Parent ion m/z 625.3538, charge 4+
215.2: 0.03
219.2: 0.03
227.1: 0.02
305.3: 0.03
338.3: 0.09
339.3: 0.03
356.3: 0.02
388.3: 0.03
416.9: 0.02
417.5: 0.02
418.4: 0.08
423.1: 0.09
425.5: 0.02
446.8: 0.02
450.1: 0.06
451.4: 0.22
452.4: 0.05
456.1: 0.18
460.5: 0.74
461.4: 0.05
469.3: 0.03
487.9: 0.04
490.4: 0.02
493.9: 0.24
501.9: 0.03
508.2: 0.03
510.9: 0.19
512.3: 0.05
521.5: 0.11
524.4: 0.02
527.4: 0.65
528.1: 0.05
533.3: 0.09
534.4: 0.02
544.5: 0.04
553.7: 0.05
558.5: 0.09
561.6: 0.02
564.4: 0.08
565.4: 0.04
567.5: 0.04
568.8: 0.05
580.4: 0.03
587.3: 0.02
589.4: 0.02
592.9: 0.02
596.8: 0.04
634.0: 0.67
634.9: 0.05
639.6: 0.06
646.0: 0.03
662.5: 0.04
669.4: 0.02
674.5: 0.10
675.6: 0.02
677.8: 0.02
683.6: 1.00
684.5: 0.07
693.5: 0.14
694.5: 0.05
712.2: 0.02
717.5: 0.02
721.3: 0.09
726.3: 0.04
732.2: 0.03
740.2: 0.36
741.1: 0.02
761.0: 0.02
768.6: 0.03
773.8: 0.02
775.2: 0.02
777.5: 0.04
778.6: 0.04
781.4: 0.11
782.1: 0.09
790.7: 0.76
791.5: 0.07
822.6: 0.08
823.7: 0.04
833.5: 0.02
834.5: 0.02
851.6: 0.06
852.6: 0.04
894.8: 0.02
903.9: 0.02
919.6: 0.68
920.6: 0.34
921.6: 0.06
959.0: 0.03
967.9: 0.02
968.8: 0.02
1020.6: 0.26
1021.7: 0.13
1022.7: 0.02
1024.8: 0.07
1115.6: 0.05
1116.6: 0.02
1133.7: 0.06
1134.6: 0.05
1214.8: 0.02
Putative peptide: [iTRAQ8plex]-LDEDGK[iTRAQ8plex]VLTPEELLYR (0.99)
PTMs: an iTRAQ 8-plex tag on the N-terminus and an iTRAQ 8-plex tag on K6; Theoretical neutral mass: 2497.3889 Da; Precursor error: -1.1 ppm; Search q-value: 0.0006; Stretches of unproven order: G5-K6, Y15-R16
Interpreted peaks:
- y2, 338.3
- b1, 418.4
- y3, 451.4
- y3+i, 452.4
- y7(2+), 460.5
- y8(2+), 510.9
- b2, 533.3
- b2+i, 534.4
- y9-H2O(2+), 558.5
- y4, 564.4
- y4+i, 565.4
- y9(2+), 567.5
- b6(2+), 634.0
- b3, 662.5
- b7-H2O(2+), 674.5
- b7(2+), 683.6
- y5, 693.5
- y5+i, 694.5
- b8(2+), 740.2
- b4, 777.5
- b9(2+), 790.7
- y6, 822.6
- y6+i, 823.7
- y7, 919.6
- y7+i, 920.6
- y8, 1020.6
- y8+i, 1021.7
- b13(2+), 1024.8
- y9, 1133.7
- y9+i, 1134.6

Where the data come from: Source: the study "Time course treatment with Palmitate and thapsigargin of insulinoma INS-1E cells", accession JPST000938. The biological material was derived from Rattus rattus. The sample: material: INS-1E insulinoma cells; strain: INS-1E. Proteolytic enzyme: trypsin. Data were collected with CID fragmentation on LTQ Orbitrap Velos. MS2 resolution: low (0.5 m/z tolerance).